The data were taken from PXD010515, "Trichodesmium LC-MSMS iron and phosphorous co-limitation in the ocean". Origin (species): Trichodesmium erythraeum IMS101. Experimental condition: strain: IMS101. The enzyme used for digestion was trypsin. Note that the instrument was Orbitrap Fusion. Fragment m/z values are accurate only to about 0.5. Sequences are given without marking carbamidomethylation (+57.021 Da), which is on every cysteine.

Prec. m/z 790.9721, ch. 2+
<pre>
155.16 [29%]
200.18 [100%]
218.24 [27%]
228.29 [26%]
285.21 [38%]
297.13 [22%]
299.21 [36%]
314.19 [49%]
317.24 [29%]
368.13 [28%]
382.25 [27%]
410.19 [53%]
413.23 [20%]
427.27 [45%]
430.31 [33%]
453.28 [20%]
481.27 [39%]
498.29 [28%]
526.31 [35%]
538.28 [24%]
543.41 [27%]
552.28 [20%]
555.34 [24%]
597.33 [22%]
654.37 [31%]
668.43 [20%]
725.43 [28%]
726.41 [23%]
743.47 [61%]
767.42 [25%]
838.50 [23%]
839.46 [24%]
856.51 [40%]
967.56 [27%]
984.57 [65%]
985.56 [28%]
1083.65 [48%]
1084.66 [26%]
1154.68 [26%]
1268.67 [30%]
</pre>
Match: GAALNAVQIAELLVAK (99%)
Calculated monoisotopic mass: 1579.9297 Da | Error: -0.1 ppm | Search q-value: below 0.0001 | Protein: Aspartate-semialdehyde dehydrogenase (asd, Q118P3) | Location: 320-335 | Measured neutral mass: 1579.930 Da
Explained peaks: b3 or y2-H2O 200.18; y9 984.57; y7 743.47; b5-NH3 410.19; y10 1083.65; b5 427.27; y8 856.51; b6-NH3 481.27; a4 285.21; y3-H2O 299.21; y4 430.31; y12 1268.67; y3 317.24; y9 iso1 985.56; b6 498.29; b8 725.43; y2 218.24; y5 543.41; y9-NH3 967.56; y10 iso1 1084.66; y11 1154.68; y8-NH3 839.46; b9 838.50; b7 597.33; y4-NH3 413.23